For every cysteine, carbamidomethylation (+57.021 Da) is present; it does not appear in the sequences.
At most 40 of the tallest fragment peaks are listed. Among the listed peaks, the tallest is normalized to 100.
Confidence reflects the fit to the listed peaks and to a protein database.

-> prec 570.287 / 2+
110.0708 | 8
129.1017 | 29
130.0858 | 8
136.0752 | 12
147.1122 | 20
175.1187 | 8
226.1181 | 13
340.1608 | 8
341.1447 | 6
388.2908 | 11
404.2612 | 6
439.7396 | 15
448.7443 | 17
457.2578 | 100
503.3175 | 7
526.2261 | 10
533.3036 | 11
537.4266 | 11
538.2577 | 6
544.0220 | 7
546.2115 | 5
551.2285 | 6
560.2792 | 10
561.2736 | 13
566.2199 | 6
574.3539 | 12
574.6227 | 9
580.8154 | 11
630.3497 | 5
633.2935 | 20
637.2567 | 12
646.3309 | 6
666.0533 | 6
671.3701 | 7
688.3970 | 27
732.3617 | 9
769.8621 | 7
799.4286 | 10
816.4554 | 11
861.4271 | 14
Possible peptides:
1. [Gln->pyro-Glu]-QDPQNADLKK 0.99
Modified residues: cyclisation to pyroglutamate on the N-terminus
Formula: C48H78N14O18
Theoretical neutral mass: 1138.5619 Da
Share of listed intensity explained: 61%
Bond coverage: 7 of 9
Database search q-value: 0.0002
Protein match: PHD finger protein 21A (PHF21A, Q96BD5)
Taxon: Homo sapiens
Observed mass: 1138.559 Da
Residues whose order the peaks leave open: Q1-D2, L8-K9
Fragment ions:
147.1122 y1
388.2908 y3
503.3175 y4
574.3539 y5
688.3970 y6
816.4554 y7
457.2578 y8^2
566.2199 b5
637.2567 b6
129.1017 y1-H2O
130.0858 y1-NH3
671.3701 y6-NH3
799.4286 y7-NH3
448.7443 y8-NH3^2
226.1181 int. PQ
340.1608 int. PQN
341.1447 int. DPQ
526.2261 int. PQNAD

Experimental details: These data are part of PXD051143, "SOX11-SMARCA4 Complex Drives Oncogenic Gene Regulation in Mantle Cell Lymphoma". Origin (species): Homo sapiens. Experimental condition: strain: JVM2; material: nuclear protein extract; genotype: BioID2-SOX11 fusion; treatment: doxycycline 0.1 ug/mL and biotin 50 uM; time: 24 h; extract: streptavidin pull-down of biotinylated proteins. The digesting enzyme was trypsin. The measurements used Orbitrap Fusion Lumos as the mass spectrometer and HCD for fragmentation.